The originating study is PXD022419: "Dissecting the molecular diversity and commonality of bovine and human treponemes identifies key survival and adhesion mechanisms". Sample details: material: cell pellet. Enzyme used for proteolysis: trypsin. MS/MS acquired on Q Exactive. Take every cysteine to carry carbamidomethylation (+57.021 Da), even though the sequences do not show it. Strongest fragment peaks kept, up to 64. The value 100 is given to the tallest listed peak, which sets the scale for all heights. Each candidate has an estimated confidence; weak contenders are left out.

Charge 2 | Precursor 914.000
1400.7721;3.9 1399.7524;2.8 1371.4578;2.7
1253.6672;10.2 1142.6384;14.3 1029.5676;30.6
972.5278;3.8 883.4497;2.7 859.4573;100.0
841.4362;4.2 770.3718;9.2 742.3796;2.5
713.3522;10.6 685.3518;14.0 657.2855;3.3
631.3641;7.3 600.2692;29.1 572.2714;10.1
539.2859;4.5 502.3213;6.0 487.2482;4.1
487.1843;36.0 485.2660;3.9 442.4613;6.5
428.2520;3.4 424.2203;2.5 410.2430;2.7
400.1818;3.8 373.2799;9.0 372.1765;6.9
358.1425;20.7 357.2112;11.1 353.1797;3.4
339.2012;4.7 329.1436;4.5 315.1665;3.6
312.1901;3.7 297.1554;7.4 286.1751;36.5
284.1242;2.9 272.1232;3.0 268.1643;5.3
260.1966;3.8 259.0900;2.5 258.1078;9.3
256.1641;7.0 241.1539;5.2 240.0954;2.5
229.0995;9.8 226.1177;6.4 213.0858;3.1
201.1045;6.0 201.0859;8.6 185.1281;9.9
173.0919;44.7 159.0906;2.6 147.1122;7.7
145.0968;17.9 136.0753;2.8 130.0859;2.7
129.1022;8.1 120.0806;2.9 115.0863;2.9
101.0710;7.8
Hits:
- TALAAEQLGIPMEELLK 99%
Monoisotopic mass: 1825.9859 Da | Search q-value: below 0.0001 | Source protein: PpiC domain-containing protein (HMPREF9195_00652, A0AA87NS34) | Neutral mass: 1825.985 Da | Order not fixed by the main ion series: T1-A2, E6-Q7, G9-I10, P11-M12
Peaks accounted for: imm(Q) at 101.0710, y1-H2O+ at 129.1022, y1-NH3+ at 130.0859, a2+ at 145.0968, y1+ at 147.1122, b2+ at 173.0919, int. AL at 185.1281, int. AE at 201.0859, int. PM-CO at 201.1045, int. PM at 229.0995, int. EQ-H2O at 240.0954, int. ALA at 256.1641, int. EQ at 258.1078, int. EE at 259.0900, y2+ at 260.1966, b3-H2O+ at 268.1643, int. AAE at 272.1232, b3+ at 286.1751, int. AEQ at 329.1436, b4-H2O+ at 339.2012, b4+ at 357.2112, int. PME at 358.1425, int. EEL at 372.1765, y3+ at 373.2799, int. AAEQ at 400.1818, b5-H2O+ at 410.2430, b5+ at 428.2520, int. PMEE at 487.1843, y4+ at 502.3213, b6-H2O+ at 539.2859, int. PMEEL at 600.2692, y5+ at 631.3641, b7+ at 685.3518, int. PMEELL at 713.3522, y7-H2O+ at 841.4362, y7+ at 859.4573, y9+ at 1029.5676, y10+ at 1142.6384, y11-NH3+ at 1253.6672, y12+ at 1399.7524